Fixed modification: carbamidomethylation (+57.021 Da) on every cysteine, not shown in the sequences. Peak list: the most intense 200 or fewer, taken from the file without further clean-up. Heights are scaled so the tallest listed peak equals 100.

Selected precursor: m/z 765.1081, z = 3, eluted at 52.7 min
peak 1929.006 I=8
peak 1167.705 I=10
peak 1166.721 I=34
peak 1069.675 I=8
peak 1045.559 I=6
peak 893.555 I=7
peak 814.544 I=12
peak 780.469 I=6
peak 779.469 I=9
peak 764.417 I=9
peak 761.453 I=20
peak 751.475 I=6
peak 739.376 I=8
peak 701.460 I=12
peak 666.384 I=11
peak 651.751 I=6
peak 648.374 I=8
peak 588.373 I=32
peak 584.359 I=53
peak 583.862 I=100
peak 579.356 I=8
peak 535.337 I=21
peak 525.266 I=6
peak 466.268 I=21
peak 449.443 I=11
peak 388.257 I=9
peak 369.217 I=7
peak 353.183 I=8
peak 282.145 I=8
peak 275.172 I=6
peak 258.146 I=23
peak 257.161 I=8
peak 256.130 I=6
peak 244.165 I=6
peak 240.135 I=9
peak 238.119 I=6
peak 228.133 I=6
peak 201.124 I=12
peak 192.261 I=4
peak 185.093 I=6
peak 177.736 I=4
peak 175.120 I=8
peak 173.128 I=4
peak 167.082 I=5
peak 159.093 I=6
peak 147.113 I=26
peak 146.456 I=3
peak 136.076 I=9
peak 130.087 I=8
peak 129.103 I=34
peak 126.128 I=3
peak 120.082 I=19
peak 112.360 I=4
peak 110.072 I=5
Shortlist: {"ISQSNINGTLVPPSALISILQK": 0.90}
Chemical formula: C102H177N27O32
Calculated mass: 2292.3053 Da
Bond coverage: 9 of 21
Source protein: F-box-like/WD repeat-containing protein TBL1Y (TBL1Y, Q9BQ87)
Residues: 34-55
Species: Homo sapiens
Residues whose order the peaks leave open: I1-S2, Q3-V11, P13-A15, S18-I19
Marked peaks: y1 (147.113), y2 (275.172), y3 (388.257), y5 (588.373), y6 (701.460), y7 (814.544), y10 (1069.675), y10++ (535.337), y11 (1166.721), y11++ (583.862), b2 (201.124), y1-H2O (129.103), y1-NH3 (130.087), y2-H2O (257.161), y2-NH3 (258.146), b7-H2O (739.376), a2 (173.128), internal-PS-H2O (167.082), internal-PS (185.093), internal-NI (228.133), internal-PSA-H2O (238.119), internal-PSA (256.130), internal-PPS (282.145), internal-PPSA (353.183), internal-PSAL (369.217), internal-PPSAL (466.268), internal-PPSALI (579.356), y11++ 13C (584.359)

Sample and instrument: Derived from Homo sapiens. The spectra were recorded with HCD fragmentation.